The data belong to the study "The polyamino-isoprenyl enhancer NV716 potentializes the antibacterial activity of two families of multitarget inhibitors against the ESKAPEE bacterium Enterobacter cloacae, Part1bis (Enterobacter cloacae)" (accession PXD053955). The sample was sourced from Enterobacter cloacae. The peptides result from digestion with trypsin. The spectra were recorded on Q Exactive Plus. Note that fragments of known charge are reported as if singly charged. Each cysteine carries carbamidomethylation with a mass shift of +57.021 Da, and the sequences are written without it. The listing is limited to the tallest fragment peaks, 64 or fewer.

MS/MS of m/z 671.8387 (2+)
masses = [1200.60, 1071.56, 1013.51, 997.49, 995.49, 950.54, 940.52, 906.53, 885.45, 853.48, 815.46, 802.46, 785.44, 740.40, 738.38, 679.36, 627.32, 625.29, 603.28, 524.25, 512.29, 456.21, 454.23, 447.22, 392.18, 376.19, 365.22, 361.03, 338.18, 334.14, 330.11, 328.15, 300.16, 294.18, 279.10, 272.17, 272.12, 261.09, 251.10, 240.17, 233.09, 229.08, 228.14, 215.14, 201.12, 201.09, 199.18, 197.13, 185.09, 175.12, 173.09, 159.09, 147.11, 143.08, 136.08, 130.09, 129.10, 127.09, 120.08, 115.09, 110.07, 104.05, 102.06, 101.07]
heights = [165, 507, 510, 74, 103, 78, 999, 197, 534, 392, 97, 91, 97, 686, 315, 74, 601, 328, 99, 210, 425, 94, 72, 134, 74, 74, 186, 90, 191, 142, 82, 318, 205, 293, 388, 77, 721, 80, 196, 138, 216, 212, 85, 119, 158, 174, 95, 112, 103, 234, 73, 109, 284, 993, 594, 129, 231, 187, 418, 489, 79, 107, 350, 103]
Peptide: AAEMSLIDFAFK - secure, 99%
Mods: none
Precursor error: -0.8 ppm
Share of listed intensity explained: 58%
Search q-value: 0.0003
Order not shown by the fragments: none
Interpreted peaks: y1 147.11, y2 294.18, y3 365.22, y4 512.29, y5 627.32, y6 740.40, y7 853.48, y8 940.52, y9 1071.56, y10 1200.60, b2 143.08, b3 272.12, b6 603.28, y1-18 129.10, y1-17 130.09, a2 115.09, internal AE-28 173.09, internal AE 201.09, internal SL 201.12, internal EM-28 233.09, internal EM 261.09, internal DFA 334.14, internal IDF 376.19, internal IDFA 447.22, Imm-E 102.06, Imm-M 104.05, Imm-F 120.08